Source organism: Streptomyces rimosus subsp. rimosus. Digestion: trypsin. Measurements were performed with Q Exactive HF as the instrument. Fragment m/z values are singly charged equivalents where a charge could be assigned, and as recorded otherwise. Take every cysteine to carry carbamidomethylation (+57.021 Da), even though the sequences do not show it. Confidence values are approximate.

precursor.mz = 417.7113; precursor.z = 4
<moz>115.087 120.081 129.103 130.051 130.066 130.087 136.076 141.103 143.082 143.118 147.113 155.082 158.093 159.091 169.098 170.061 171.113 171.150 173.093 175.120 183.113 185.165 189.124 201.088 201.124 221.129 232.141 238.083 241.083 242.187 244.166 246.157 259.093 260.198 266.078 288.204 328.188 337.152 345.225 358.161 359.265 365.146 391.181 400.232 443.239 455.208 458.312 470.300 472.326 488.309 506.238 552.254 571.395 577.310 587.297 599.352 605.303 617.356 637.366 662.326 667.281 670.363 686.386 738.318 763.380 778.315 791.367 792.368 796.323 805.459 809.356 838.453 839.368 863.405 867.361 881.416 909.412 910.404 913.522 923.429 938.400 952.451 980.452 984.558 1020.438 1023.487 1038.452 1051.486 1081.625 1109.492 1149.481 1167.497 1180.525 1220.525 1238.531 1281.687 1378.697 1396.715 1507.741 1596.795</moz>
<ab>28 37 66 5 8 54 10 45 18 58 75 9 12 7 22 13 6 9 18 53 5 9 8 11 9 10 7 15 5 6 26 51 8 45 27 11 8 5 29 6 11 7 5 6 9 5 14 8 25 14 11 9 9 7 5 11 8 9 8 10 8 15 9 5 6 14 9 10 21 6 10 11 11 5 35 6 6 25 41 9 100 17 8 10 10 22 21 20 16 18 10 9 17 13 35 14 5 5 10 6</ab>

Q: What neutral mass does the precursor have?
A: 1666.816 Da = 4 × (m/z − 1.00728).

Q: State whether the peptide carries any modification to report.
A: No modification to report.

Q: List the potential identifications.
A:
1. AAEDHREEIEEVLK | 99%

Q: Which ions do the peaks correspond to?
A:
a2	115.087
y1-18	129.103
y1-17	130.087
b2	143.082
y1	147.113
y2-18	242.187
y2	260.198
internal EEV	358.161
y3	359.265
y4-18	470.300
y4	488.309
internal HREE	552.254
y5	617.356
y12^2	763.380
b7	809.356
a8	910.404
b8	938.400
a9	1023.487
b9	1051.486
b10	1180.525
y10	1281.687
y11-18	1378.697
y11	1396.715
y12-18	1507.741
y13	1596.795

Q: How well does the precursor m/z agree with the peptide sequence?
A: Against the calculated m/z of 417.7113, the error is -0.1 ppm.

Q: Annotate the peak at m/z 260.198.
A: That's y2 at m/z 260.198, in other words the last 2 residues (LK), charge 1+.

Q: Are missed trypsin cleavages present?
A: No cut occurred after R6, so the count is 1.

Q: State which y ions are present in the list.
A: y1, y2, y3, y4, y5, y10, y11, y12 and y13.